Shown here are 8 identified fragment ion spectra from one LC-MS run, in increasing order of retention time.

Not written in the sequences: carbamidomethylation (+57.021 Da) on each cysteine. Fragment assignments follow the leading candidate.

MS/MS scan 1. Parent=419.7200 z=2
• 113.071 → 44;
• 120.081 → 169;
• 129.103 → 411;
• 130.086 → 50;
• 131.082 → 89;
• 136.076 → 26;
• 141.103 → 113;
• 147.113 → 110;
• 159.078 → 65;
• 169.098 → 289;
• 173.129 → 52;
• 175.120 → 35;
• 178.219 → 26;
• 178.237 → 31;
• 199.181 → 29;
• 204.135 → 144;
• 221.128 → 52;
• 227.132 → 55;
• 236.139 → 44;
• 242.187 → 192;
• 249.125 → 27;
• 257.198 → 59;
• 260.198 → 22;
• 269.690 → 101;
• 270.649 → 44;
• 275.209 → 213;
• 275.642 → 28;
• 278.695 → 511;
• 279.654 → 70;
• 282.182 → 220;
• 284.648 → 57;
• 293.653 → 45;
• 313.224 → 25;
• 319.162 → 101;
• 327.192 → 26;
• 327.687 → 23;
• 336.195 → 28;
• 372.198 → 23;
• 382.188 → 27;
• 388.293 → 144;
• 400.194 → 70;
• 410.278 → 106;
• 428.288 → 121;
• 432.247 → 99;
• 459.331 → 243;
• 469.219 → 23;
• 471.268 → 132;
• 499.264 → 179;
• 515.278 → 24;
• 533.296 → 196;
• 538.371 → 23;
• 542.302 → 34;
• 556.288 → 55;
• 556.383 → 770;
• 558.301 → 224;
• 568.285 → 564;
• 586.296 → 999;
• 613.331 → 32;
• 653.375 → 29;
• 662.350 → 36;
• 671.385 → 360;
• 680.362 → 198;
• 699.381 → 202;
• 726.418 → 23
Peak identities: immonium F (120.081); y1-H2O (129.103); y1-NH3 (130.086); a2 (131.082); y1 (147.113); b2 (159.078); y2 (204.135); y3 (319.162); y4 (432.247); y5 (533.296); y6-H2O (662.350); y6 (680.362)
Peptide: GTFTLDGK (prob. 0.90)

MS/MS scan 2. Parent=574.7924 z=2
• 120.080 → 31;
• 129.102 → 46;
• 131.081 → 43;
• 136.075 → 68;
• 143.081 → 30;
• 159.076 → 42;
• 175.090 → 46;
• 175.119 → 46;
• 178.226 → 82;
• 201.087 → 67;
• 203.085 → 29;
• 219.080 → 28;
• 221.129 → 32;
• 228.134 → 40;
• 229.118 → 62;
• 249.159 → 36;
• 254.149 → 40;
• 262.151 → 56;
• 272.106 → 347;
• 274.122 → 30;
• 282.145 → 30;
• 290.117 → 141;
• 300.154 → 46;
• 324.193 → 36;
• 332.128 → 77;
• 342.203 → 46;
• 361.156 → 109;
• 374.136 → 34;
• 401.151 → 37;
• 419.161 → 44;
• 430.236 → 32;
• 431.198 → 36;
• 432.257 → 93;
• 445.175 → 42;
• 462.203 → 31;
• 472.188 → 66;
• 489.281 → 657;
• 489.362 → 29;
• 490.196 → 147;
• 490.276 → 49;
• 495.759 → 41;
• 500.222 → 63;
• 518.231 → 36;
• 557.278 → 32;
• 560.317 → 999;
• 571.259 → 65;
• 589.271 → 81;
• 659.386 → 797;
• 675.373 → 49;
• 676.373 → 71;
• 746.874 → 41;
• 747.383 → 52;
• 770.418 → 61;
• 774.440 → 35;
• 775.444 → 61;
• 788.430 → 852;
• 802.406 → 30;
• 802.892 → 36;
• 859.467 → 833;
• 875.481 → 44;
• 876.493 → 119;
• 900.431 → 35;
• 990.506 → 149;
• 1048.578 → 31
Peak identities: a2 (131.081); b2 (159.076); internal MA-CO (175.090); y1 (175.119); internal AE (201.087); internal MA (203.085); internal SM (219.080); internal VAG (228.134); internal EV (229.118); y2 (262.151); b3-H2O (272.106); internal AEV-H2O (282.145); b3 (290.117); internal AEV (300.154); internal MAE (332.128); b4 (361.156); internal SMAE (419.161); y9^2 (430.236); internal MAEV (431.198); y4 (432.257); a5 (462.203); b5-H2O (472.188); y5 (489.281); b5 (490.196); y10^2 (495.759); y6 (560.317); b6-H2O (571.259); b6 (589.271); y7 (659.386); y8-H2O (770.418); y8 (788.430); y9 (859.467); y10 (990.506)
Peptide: ASMAEVAGGLSR (prob. 0.99)

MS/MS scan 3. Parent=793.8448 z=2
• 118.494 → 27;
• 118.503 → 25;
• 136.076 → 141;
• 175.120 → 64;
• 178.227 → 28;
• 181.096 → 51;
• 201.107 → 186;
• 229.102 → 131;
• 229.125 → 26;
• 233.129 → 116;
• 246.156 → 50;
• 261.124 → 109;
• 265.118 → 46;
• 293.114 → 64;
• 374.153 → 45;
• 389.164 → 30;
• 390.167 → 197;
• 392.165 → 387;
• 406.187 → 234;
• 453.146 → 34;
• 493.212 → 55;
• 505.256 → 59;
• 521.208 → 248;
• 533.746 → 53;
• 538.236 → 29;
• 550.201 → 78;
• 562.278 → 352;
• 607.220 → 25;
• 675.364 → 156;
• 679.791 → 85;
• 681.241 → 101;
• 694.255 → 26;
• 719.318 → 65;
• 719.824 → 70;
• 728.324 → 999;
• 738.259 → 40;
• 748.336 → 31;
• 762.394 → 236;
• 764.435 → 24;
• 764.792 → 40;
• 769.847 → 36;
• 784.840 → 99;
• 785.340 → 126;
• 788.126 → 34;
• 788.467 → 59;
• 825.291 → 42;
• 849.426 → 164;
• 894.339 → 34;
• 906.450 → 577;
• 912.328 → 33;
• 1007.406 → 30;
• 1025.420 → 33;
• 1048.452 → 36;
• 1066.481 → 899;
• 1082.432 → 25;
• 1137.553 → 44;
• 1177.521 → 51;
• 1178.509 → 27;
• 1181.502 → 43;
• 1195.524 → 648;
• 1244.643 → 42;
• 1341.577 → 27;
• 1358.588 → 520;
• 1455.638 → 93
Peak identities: immonium Y (136.076); y1 (175.120); a2 (201.107); b2 (229.102); internal PY-CO (233.129); y2 (246.156); internal PY (261.124); internal YE-CO (265.118); internal YE (293.114); b3-H2O (374.153); y3-NH3 (389.164); internal PYE (390.167); b3 (392.165); y3 (406.187); internal YEC (453.146); a4 (493.212); y4 (505.256); b4 (521.208); y10^2 (533.746); internal PYEC (550.201); y5 (562.278); internal PYECG (607.220); y6 (675.364); y12^2 (679.791); b5 (681.241); internal PYECGS (694.255); y13-H2O^2 (719.318); y13-H2O^2+i (719.824); y13^2 (728.324); b6 (738.259); y7 (762.394); prec-H2O^2 (784.840); prec-NH3^2 (785.340); b7 (825.291); y8 (849.426); y9 (906.450); b8 (912.328); b9-H2O (1007.406); b9 (1025.420); y10 (1066.481); b10 (1082.432); y11-H2O (1177.521); y11-NH3 (1178.509); b11 (1181.502); y11 (1195.524); y12 (1358.588); y13 (1455.638)
Peptide: MPYECGSSLGVCAR (prob. 0.99)

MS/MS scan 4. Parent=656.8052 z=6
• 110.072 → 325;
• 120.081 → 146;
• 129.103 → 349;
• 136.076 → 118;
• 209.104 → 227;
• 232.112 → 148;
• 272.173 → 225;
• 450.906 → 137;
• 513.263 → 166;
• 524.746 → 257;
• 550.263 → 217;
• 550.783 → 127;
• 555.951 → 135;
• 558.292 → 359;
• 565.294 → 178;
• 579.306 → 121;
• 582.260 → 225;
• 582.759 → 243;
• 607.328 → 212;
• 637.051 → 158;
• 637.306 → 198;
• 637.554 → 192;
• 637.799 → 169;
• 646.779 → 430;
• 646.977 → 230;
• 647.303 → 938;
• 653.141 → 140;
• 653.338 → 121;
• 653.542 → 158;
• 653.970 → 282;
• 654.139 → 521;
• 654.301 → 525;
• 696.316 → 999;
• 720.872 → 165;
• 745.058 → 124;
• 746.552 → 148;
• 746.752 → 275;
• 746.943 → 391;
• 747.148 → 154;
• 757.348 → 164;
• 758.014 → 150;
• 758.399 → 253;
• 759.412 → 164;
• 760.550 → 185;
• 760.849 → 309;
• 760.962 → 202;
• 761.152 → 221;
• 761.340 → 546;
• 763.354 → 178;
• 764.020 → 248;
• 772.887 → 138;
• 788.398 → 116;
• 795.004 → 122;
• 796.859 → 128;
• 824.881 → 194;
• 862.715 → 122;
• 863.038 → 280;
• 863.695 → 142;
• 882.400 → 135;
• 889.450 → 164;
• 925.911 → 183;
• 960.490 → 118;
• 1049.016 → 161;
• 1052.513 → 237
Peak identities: immonium H (110.072); immonium F (120.081); immonium Y (136.076); b2 (209.104); b11^3 (450.906); y8^2 (524.746); y13^3 (550.263); y9^2 (582.260); y9^2+i (582.759); b10^2 (607.328); y10^2 (646.779); b16^3 (646.977); prec-NH3^6 (653.970); prec-NH3^6+i (654.139); internal PSQFHG (654.301); y11^2 (696.316); y12^2 (760.849); b19^3 (763.354); y13^2 (824.881); y21^3 (862.715); y14^2 (882.400); y15^2 (925.911)
Peptide: HAYLIRPSQFHGEQCNFSDKEVEDCVSNRPCR (prob. 0.90)

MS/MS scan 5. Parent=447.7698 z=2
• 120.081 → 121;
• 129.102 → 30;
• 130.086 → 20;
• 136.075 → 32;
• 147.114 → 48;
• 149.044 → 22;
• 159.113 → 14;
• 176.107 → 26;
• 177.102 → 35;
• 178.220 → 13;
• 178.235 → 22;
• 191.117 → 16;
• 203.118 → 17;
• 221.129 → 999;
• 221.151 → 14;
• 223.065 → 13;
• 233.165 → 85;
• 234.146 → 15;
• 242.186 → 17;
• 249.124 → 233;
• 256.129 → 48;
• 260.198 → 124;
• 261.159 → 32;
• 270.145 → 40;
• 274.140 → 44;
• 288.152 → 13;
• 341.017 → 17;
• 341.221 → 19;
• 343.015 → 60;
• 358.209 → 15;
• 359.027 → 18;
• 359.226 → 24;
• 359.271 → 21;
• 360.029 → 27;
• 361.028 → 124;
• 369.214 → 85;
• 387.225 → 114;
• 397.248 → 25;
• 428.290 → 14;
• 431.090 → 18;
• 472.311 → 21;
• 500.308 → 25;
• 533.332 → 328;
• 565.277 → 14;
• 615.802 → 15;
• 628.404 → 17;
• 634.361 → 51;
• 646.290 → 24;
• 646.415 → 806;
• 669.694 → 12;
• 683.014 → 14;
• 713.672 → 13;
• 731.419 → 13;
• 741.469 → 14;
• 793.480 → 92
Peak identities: immonium F (120.081); y1-H2O (129.102); y1-NH3 (130.086); y1 (147.114); a2 (221.129); internal FI-CO (233.165); y2-H2O (242.186); b2 (249.124); internal SSV-H2O (256.129); y2 (260.198); internal FI (261.159); internal SSV (274.140); y3 (359.271); internal ISSV (387.225); y7^2 (397.248); y4-H2O (428.290); y5 (533.332); y6-H2O (628.404); y6 (646.415); y7 (793.480)
Peptide: TFISSVIK (prob. 0.99)

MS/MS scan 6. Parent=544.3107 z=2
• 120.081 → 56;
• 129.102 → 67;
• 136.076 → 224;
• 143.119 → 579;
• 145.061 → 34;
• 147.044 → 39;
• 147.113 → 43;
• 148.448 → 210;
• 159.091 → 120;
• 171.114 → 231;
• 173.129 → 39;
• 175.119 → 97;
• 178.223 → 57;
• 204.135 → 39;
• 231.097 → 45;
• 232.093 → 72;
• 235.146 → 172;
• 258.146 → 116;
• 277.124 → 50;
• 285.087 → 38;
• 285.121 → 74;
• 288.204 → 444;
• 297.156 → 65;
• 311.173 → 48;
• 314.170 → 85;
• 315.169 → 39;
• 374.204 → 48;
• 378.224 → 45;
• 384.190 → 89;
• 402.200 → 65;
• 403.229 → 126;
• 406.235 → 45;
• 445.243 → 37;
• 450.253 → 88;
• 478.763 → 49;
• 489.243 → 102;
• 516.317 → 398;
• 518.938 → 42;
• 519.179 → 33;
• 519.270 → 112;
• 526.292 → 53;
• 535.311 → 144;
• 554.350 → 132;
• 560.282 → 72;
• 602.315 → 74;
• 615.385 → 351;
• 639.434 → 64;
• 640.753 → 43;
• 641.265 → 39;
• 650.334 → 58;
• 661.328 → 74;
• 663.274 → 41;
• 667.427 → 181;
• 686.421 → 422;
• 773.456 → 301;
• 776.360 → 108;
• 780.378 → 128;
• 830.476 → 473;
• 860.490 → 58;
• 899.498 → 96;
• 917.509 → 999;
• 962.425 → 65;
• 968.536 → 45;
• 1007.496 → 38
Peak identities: a2 (143.119); internal SG (145.061); b2 (171.114); y1 (175.119); internal SGS (232.093); b3 (258.146); y2 (288.204); b4-H2O (297.156); b4 (315.169); a5 (374.204); y7-H2O^2 (378.224); b5-H2O (384.190); b5 (402.200); y3 (403.229); y9-H2O^2 (450.253); y4 (516.317); prec-H2O^2 (535.311); y5 (615.385); y6 (686.421); y7 (773.456); y8 (830.476); y9-H2O (899.498); y9 (917.509)
Peptide: GLSGSAVLDLR (prob. 0.99)

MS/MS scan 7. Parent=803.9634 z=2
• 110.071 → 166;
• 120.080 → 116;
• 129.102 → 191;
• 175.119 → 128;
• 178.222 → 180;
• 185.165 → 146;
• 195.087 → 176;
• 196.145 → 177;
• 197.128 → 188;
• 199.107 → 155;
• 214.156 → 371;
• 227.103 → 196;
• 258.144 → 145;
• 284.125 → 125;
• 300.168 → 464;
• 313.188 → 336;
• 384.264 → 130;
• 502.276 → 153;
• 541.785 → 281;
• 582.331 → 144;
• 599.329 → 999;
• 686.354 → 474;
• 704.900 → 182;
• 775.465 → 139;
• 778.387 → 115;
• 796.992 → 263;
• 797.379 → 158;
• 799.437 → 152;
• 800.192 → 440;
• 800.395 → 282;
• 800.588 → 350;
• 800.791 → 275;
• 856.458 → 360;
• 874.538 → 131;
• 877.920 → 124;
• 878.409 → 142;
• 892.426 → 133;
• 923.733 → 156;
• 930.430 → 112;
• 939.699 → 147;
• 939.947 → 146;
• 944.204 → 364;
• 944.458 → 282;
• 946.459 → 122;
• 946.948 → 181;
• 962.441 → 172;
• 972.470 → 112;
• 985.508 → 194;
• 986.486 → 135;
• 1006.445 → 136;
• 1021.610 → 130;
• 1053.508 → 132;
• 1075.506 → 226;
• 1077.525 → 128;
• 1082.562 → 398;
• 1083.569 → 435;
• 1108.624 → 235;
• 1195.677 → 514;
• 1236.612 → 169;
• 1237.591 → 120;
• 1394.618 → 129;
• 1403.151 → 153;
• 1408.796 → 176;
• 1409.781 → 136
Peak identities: immonium F (120.080); y1-H2O (129.102); b3 (313.188); y13^2 (704.900); y7 (775.465); y8 (874.538); y9 (1021.610); y10 (1108.624); y11 (1195.677); y13 (1408.796)
Peptide: VVNVSSFVSVNSLKK (prob. 0.90)

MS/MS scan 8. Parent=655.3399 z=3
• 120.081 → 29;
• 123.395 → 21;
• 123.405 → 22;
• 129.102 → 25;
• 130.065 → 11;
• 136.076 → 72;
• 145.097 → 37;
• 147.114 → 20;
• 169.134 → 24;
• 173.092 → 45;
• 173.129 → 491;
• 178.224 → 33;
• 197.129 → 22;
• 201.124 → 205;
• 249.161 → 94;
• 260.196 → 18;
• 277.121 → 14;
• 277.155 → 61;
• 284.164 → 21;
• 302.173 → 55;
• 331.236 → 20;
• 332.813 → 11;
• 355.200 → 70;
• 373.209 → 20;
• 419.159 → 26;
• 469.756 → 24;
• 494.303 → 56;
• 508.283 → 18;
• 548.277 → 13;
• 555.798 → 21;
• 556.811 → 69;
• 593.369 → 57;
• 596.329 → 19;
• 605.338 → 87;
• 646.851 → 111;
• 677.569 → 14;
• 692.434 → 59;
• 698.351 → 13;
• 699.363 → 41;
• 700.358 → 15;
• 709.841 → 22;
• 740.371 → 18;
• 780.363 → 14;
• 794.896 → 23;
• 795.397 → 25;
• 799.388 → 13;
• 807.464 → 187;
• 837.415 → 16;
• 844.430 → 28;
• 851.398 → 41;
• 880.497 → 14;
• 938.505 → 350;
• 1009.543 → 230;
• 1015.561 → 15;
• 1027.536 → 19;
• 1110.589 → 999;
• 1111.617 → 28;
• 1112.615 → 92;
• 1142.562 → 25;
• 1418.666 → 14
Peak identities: immonium F (120.081); y1-H2O (129.102); immonium Y (136.076); y1 (147.114); y3^2 (197.129); a2 (249.161); b2 (277.155); y4 (508.283); b10-H2O^2 (548.277); y12^2 (709.841); y14^2 (794.896); y14^2+i (795.397); y15^2 (844.430); y12 (1418.666)
Peptide: YLVAVDESVHTLEDFVK (prob. 0.90)
Another precursor seems to contribute: TVTAMDVVYALK (2+), giving b2 (201.124); y2 (260.196); b3 (302.173); y3 (331.236); b4 (373.209); y5 (593.369); y6 (692.434); y7 (807.464); y8 (938.505); y9 (1009.543); y10 (1110.589)

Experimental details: Proteins were proteolysed with trypsin. MS/MS on Orbitrap Fusion Lumos, fragmentation by HCD.